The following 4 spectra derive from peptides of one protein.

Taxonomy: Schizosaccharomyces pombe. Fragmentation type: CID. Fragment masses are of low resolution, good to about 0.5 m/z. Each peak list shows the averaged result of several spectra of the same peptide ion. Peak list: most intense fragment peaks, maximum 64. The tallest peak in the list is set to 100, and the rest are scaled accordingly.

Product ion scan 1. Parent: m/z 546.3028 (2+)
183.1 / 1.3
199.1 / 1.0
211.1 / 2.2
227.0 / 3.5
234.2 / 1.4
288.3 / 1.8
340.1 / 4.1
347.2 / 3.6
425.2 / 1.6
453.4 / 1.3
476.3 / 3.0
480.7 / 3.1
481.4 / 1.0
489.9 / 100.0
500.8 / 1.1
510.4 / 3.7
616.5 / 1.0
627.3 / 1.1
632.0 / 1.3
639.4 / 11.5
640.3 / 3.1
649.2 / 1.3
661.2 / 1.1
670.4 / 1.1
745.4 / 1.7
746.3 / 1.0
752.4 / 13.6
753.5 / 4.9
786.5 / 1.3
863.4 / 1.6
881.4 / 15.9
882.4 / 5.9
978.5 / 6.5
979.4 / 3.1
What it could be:
#1 LPELYELSK (99%)
Annotation:
mz,ion
489.9,y8(2+)
881.4,y7
752.4,y6
639.4,y5
978.5,y8
882.4,y7 isotope
753.5,y6 isotope
340.1,b3
347.2,y3
480.7,y8-18(2+)
640.3,y5 isotope
979.4,y8 isotope
476.3,y4
211.1,b2
745.4,b6
746.3,b6 isotope

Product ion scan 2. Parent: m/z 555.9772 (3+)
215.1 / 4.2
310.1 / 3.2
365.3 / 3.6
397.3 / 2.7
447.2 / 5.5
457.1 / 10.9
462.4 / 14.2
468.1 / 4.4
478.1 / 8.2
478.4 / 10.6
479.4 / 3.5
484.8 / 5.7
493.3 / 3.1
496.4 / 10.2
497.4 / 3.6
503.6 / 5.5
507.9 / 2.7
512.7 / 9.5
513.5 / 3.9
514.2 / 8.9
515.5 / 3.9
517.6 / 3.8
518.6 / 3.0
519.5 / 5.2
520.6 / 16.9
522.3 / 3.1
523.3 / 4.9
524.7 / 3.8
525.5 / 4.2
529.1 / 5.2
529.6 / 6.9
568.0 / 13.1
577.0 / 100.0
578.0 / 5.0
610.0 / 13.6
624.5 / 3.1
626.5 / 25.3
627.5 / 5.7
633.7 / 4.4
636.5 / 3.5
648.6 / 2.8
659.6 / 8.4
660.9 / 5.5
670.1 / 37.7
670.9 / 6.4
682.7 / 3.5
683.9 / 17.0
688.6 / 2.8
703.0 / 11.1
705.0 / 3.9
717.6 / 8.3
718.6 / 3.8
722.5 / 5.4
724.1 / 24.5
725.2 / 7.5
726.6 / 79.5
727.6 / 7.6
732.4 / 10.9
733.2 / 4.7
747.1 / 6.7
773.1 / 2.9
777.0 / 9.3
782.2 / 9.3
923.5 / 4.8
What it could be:
#1 LTLSVGATPTAHSVSPK (99%)
Annotation:
mz,ion
577.0,y12(2+)
726.6,y15(2+)
670.1,y14(2+)
626.5,y13(2+)
462.4,y9(2+) or b10-18(2+)
610.0,b13-18(2+)
568.0,y12-18(2+)
703.0,b15-18(2+)
496.4,b5-18
512.7,y10(2+)
777.0,y16(2+)
514.2,b5
659.6,b14-18(2+)
717.6,y15-18(2+)
215.1,b2
497.4,b5-18 isotope

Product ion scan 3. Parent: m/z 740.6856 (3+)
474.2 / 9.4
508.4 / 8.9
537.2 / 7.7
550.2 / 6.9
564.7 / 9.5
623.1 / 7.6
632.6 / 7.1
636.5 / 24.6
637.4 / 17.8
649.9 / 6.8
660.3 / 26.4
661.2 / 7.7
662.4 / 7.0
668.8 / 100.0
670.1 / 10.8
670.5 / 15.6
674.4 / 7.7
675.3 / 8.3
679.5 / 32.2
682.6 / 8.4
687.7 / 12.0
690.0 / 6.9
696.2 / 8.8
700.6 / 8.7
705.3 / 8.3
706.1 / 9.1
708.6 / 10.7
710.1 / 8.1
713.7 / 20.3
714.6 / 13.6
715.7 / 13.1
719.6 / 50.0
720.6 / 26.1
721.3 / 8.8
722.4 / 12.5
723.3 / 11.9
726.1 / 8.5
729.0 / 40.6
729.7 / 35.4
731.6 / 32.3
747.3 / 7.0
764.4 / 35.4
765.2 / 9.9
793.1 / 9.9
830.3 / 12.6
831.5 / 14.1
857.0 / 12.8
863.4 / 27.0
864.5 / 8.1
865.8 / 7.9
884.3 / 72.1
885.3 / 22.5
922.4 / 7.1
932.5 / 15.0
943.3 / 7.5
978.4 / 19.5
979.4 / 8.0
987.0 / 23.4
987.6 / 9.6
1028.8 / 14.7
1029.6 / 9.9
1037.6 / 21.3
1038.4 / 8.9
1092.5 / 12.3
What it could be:
#1 LEVHAGNYPM(ox)NDVQQM(ox)ITK (99%)
Annotation:
mz,ion
668.8,y11(2+)
884.3,b8
729.0,b13(2+)
764.4,y6
679.5,b12(2+)
863.4,y7
987.0,b17(2+)
885.3,b8 isotope
1037.6,b18(2+)
978.4,y8
857.0,b15(2+)
1092.5,y9
793.1,b14(2+)
564.7,b10(2+)
508.4,y4
721.3,b7
864.5,y7 isotope
979.4,y8 isotope
747.3,y6-17
550.2,b5

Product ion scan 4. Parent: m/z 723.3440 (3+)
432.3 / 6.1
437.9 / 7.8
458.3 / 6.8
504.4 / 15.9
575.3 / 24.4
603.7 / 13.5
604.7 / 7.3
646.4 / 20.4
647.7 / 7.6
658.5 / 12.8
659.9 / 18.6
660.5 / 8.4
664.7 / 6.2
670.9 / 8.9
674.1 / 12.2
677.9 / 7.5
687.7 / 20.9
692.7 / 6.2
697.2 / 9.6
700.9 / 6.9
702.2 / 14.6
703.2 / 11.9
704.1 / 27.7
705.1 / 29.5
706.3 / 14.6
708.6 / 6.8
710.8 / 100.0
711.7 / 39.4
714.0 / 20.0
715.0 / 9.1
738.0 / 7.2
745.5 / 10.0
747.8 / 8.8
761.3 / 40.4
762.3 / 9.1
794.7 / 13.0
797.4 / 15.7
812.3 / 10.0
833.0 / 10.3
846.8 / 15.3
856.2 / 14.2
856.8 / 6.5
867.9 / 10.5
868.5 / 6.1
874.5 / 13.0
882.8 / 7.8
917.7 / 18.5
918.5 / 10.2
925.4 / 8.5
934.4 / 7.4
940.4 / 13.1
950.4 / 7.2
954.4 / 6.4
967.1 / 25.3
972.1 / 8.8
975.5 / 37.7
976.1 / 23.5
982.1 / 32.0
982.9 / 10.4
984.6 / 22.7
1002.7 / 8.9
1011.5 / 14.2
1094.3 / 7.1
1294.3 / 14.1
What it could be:
#1 SIDAASEFLC(cam)AEIDAANTAAK (99%)
Annotation:
mz,ion
761.3,y8
975.5,y19-18(2+) or b19(2+)
967.1,b19-18(2+)
575.3,y6
984.6,y19(2+)
646.4,y7
504.4,y5
797.4,b15(2+)
1011.5,b20(2+)
856.2,y16(2+)
940.4,b18(2+)
874.5,y9
674.1,b7 or y13(2+)
833.0,b16(2+)
812.3,y15(2+)
762.3,y8 isotope
747.8,y14(2+)
437.9,y9(2+)
647.7,b12(2+)
934.4,b9
1094.3,b10
458.3,b5

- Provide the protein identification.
  D-serine dehydratase (SPAC1039.06, Q9US35).

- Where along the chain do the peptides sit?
  LPELYELSK (122-130), SIDAASEFLCAEIDAANTAAK (215-235), LTLSVGATPTAHSVSPK (246-262), LEVHAGNYPMNDVQQMITK (274-292).

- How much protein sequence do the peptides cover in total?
  Coverage by residue: 66 of 415 (16%).